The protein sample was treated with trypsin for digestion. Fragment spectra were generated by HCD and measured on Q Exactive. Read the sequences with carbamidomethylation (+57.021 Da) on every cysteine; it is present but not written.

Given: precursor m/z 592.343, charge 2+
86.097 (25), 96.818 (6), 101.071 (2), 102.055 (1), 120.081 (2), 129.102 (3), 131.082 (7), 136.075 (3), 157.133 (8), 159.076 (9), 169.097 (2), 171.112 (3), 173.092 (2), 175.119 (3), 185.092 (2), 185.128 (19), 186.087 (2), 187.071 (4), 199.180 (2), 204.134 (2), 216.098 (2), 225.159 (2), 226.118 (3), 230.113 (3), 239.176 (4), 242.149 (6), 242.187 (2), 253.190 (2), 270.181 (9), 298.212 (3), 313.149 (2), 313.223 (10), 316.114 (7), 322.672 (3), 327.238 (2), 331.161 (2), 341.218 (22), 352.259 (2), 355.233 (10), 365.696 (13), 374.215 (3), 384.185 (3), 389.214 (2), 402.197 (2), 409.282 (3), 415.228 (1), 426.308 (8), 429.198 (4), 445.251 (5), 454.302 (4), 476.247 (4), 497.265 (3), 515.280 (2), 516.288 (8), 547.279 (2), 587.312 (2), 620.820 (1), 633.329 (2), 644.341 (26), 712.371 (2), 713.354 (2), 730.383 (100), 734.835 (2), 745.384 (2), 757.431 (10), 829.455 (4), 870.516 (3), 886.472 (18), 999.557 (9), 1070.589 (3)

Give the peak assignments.
86.097 imm(L/I), 101.071 imm(Q), 131.082 int. SA-CO, 157.133 a2, 159.076 int. SA, 171.112 int. LG, 175.119 y1, 185.128 b2, 216.098 int. QS, 230.113 int. TQ, 242.149 int. ALG, 270.181 int. LGV, 298.212 b3, 327.238 a4, 341.218 int. ALGV, 355.233 b4, 365.696 y7^2, 415.228 y8^2, 426.308 a5, 454.302 b5, 633.329 y6, 712.371 y7-H2O, 713.354 y7-NH3, 730.383 y7, 829.455 y8, 886.472 y9, 999.557 y10, 1070.589 y11

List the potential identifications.
IALGVPTQSAAR
Conf.: 99%
Not ruled out: -